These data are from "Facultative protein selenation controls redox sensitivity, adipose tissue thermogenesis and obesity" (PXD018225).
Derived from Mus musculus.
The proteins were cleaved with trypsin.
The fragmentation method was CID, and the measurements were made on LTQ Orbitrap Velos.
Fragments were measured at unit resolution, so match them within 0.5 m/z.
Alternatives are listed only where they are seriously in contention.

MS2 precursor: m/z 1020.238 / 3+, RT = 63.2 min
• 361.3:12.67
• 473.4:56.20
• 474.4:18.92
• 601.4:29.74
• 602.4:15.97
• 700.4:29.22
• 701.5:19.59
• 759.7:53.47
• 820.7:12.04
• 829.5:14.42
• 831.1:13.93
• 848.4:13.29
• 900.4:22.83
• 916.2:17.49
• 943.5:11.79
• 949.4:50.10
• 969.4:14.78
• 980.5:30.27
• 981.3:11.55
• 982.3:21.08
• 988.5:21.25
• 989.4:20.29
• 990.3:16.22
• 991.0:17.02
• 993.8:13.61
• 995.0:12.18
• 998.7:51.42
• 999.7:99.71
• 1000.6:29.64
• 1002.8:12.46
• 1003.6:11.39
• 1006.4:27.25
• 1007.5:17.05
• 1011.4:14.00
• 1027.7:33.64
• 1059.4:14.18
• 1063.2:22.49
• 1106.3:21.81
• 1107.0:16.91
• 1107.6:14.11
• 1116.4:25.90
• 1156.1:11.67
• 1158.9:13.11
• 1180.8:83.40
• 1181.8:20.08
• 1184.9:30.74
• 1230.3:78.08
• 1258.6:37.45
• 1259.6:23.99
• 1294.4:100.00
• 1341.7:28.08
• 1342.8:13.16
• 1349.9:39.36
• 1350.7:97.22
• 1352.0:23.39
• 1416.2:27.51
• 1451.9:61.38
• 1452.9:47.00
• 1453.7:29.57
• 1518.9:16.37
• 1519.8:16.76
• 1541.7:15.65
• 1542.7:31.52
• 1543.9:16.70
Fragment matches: 473.4 [y2] | 601.4 [y4] | 700.4 [y5] | 829.5 [y6] | 1541.7 [y13] | 1106.3 [y18^2] | 1156.1 [y19^2] | 1349.9 [y23^2] | 900.4 [y23^3] | 361.3 [b1] | 848.4 [b6] | 1006.4 [b8] | 759.7 [b11^2] | 980.5 [b15^2] | 1059.4 [b17^2] | 1258.6 [b21^2] | 988.5 [b8-18] | 474.4 [y2+i] | 1007.5 [b8+i]
Hits:
1. [+229.1629]-MPSFGVSAPGK[+229.1629]PSQEASLEVGAPK[+229.1629] (confidence 0.99)
Theoretical neutral mass: 3057.6777 Da
Cleavages seen: 12 of 23
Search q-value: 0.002
Observed mass: 3057.692 Da
Order taken from the database: P2-G5, S7-A8, P9-K11, P12-E15, A16-S17, P23-K24